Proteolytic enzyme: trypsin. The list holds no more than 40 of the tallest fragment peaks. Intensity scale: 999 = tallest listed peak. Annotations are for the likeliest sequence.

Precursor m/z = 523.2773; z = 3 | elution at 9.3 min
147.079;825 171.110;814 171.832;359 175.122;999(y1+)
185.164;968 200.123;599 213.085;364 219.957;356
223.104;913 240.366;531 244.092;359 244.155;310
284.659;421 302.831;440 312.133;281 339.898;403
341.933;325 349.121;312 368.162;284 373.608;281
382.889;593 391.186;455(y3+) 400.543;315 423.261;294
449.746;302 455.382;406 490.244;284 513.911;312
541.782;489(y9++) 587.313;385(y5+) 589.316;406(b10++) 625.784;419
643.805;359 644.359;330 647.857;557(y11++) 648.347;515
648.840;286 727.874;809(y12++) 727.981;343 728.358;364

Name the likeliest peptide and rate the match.
LC[Carbamidomethyl]VLHEKTPVSER
Reliability: high

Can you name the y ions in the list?
y1, y3, y5, y9, y11 and y12.

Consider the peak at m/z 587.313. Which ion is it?
The ion y5+ accounts for m/z 587.313: the last 5 residues (PVSER), charge 1+.

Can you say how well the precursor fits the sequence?
Computed m/z 523.2802, giving -5.6 ppm error.